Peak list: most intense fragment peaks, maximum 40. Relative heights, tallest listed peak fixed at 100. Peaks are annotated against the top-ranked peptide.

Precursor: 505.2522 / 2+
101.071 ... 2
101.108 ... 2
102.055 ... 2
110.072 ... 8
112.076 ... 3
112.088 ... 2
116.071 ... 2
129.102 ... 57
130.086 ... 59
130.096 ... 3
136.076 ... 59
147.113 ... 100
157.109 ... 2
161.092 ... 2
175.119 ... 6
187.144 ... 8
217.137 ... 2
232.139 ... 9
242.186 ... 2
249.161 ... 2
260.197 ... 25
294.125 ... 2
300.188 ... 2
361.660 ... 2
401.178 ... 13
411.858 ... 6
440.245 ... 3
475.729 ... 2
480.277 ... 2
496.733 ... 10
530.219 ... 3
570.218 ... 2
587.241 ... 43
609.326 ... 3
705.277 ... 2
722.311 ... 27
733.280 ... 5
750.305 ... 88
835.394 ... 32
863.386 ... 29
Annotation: y(1) 147.113 | y(2) 260.197 | y(4) 480.277 | y(5) 609.326 | b(3) 401.178 | b(4) 530.219 | b(5) 587.241 | b(5)++ 294.125 | b(6) 750.305 | b(7) 863.386 | y(1)-H2O 129.102 | y(1)-NH3 130.086 | y(2)-H2O 242.186 | b(5)-NH3 570.218 | b(6)-NH3 733.280 | a(6) 722.311 | a(7) 835.394 | precursor-NH3++ 496.733 | K immonium 101.108 | E immonium 102.055 | R-NH3 immonium 112.088 | Y immonium 136.076
Peptide call: REDEGYIK, 0.98
PTMs: none
Theoretical neutral mass: 1008.4876 Da
Precursor error: +2.2 ppm
Share of listed intensity explained: 90%
Backbone bonds with an ion: 5 of 7
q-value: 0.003
Protein: Potassium voltage-gated channel subfamily A member 2 (Kcna2, P63141)
Location: 127-134
Species: Mus musculus
Termini: one end was not made by the enzyme
Order not fixed by the main ion series: R1-D3

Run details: The material is from Mus musculus. Recorded for this sample: material: brain. The proteins were cleaved with trypsin. Instrument = Q Exactive.